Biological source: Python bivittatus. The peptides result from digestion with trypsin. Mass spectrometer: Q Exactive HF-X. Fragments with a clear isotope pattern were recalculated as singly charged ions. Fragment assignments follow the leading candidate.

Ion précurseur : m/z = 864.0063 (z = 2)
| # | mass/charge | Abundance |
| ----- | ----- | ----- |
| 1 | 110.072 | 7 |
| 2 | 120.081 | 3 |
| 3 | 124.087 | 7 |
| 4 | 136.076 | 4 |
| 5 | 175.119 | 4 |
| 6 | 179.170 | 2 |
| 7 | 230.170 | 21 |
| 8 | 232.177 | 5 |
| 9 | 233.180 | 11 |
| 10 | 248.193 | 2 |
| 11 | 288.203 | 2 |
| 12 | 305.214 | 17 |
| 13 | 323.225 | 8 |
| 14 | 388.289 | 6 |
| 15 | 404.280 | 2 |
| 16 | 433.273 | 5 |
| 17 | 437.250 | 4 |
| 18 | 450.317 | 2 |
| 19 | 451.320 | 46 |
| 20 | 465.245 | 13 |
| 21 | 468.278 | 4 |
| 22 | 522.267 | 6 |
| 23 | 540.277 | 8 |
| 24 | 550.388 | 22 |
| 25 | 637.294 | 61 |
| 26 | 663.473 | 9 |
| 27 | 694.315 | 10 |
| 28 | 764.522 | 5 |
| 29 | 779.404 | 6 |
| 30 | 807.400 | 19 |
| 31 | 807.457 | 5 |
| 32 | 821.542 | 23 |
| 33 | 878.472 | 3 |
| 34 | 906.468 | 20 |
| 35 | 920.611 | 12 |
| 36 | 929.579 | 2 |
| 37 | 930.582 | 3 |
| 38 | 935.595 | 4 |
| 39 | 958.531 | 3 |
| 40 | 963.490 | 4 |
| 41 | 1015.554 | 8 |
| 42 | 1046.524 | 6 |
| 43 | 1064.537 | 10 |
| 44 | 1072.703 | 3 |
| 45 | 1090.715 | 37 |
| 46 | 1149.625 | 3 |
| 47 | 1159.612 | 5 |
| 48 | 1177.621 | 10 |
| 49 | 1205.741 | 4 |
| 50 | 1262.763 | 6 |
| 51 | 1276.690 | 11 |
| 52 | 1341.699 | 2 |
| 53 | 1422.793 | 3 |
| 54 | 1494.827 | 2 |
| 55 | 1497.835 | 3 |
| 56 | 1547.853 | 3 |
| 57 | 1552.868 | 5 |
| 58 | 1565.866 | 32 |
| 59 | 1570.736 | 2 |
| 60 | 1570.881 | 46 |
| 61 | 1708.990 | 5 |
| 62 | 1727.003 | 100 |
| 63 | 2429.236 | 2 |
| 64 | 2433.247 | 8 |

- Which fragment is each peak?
  305.21,tag ion
437.25,a1
451.32,y1
465.25,b1
522.27,b2
550.39,y2
637.29,b3
663.47,y3
694.32,b4
764.52,y4
779.40,a5
807.40,b5
821.54,y5
878.47,a6
906.47,b6
920.61,y6
963.49,b7
1046.52,b8-18
1064.54,b8
1072.70,y8-18
1090.72,y8
1149.63,a9
1159.61,b9-18
1177.62,b9
1205.74,y9
1262.76,y10
1276.69,b10
1727.00,parent

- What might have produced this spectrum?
  [+304.2071]-C[+57.0215]GN[+0.9840]GIVGTIVK[+304.2071] [99%]

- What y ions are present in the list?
  y1, y2, y3, y4, y5, y6, y8, y9 and y10.